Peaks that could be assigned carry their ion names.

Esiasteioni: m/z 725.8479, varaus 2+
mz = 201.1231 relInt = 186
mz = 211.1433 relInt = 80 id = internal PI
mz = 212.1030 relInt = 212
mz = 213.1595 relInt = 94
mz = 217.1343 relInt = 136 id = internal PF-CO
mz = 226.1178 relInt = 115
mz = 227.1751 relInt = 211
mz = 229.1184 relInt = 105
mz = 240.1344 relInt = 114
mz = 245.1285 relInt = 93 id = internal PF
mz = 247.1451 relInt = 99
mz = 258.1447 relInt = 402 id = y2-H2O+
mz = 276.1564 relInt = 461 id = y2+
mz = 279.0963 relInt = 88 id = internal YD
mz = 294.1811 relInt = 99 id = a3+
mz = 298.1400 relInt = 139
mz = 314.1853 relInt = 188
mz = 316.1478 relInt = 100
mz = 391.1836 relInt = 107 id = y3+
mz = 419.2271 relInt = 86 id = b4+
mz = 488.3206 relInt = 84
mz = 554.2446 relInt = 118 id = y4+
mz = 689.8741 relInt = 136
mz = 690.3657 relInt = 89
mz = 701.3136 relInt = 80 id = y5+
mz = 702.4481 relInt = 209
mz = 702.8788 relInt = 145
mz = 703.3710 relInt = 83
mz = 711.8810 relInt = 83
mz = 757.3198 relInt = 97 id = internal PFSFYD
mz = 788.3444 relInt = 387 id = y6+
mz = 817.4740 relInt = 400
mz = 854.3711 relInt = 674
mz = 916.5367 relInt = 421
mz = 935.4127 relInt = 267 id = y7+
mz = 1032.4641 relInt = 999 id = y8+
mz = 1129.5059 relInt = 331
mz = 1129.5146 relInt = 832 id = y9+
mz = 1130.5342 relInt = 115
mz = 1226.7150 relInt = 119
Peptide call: [Gln->pyro-Glu]-QPIPPFSFYDEK
Estimated confidence: secure
Calculated monoisotopic mass: 1449.6816 Da
Matched intensity: 49%
Backbone bonds with an ion: 8 of 11
Protein: Glucose-1-phosphate adenylyltransferase (glgC, B1XLF1)
Measured neutral mass: 1449.681 Da

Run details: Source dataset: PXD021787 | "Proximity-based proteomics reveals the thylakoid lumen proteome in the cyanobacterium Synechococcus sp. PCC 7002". The study's record names Synechococcus sp. and Picosynechococcus sp. PCC 7002. Peptides were generated by digestion with trypsin. Instrument = Q Exactive HF-X. Fragment m/z values are singly charged equivalents where a charge could be assigned, and as recorded otherwise.